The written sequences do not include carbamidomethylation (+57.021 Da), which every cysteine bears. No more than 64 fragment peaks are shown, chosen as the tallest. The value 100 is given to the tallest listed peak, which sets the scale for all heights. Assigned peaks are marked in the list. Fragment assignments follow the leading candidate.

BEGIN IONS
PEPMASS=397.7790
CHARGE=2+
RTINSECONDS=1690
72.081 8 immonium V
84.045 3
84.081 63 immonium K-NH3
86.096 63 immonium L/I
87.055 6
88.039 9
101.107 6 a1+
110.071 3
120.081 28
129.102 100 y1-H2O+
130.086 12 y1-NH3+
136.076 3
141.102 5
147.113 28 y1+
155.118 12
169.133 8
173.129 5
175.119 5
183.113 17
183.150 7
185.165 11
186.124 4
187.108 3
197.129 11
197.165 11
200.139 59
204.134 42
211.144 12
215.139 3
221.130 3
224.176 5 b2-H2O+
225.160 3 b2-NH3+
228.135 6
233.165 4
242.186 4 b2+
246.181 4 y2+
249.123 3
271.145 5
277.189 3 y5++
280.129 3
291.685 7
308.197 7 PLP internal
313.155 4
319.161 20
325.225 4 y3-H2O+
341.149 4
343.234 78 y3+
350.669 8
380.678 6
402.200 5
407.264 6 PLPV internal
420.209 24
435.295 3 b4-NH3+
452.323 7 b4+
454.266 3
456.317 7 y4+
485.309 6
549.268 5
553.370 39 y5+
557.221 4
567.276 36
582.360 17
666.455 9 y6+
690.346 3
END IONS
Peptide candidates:
1. KLPLPVK (confident)
Modified residues: none; Chemical formula: C39H71N9O8; Precursor mass error: +1.1 ppm; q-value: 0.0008; Source protein: Ribosomal L1p/L10e family protein (TGME49_314750, A0A125YLK2); Protein positions: 256-262; Protein's organism: Toxoplasma gondii; Observed mass: 793.543 Da; Residues whose order the peaks leave open: none

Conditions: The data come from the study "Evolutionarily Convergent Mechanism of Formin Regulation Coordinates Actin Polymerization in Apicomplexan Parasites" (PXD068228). Biological source: Toxoplasma gondii ME49. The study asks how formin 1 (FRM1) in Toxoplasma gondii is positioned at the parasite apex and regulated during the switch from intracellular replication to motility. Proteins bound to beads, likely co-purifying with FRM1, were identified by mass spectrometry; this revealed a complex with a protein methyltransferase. The sample: strain: ME49; extract: in-gel tryptic digest. Enzyme: trypsin. Instrument for these spectra: Orbitrap Eclipse.